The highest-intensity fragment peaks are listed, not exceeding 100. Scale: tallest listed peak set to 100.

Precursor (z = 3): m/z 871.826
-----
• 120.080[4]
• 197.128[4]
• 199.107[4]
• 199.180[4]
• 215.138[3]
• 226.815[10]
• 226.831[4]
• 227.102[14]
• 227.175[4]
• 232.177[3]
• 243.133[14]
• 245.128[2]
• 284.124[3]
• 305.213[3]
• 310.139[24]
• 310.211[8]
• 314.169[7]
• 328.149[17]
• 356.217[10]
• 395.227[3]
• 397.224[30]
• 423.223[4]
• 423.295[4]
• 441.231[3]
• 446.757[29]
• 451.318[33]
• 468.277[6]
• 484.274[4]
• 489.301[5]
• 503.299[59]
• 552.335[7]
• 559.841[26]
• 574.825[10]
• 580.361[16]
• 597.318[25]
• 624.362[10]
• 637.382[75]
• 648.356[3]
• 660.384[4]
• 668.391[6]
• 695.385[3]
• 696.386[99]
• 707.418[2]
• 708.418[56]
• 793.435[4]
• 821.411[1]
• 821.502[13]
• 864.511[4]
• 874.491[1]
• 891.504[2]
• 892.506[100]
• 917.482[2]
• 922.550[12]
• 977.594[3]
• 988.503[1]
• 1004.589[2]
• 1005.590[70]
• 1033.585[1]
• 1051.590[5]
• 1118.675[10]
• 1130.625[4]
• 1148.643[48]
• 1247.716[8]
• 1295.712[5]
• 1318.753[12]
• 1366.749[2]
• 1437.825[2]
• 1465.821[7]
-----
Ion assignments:
mz,ion
120.080,immonium F
197.128,internal-VP
199.107,internal-PE-28
199.180,internal-II-28
215.138,internal-TL
227.102,internal-PE
227.175,internal-II
243.133,internal-IE
245.128,internal-FP
305.213,tag ion
310.139,internal-PET-18
310.211,internal-PVI
314.169,internal-IEA
328.149,internal-PET
356.217,internal-IIE
423.295,internal-PVII
441.231,internal-PETL
451.318,y1
468.277,b1
552.335,internal-PVIIE
574.825,y8^2+
580.361,y2
597.318,b2
637.382,y3
648.356,y9^2+
668.391,a3
696.386,b3
708.418,y4
793.435,b4
821.502,y5
864.511,a5
874.491,b5-18
892.506,b5
922.550,y6
977.594,a6
1005.590,b6
1033.585,y7-18
1051.590,y7
1118.675,b7
1130.625,y8-18
1148.643,y8
1247.716,b8
1295.712,y9
1318.753,b9
1366.749,y10
1437.825,a10
1465.821,b10
What it could be: {"(tmtpro)-YEVPVIIEAFPETLAGEK(tmtpro)": "99%"}
Molecular formula: C110[13C]14H195N21[15N]4O35
Matched intensity: 79%
Backbone bonds with an ion: 17 of 17
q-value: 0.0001
Measured neutral mass: 2612.456 Da
Stretches of unproven order: none

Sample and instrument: Digested with trypsin. Instrument for these spectra: Orbitrap Fusion Lumos.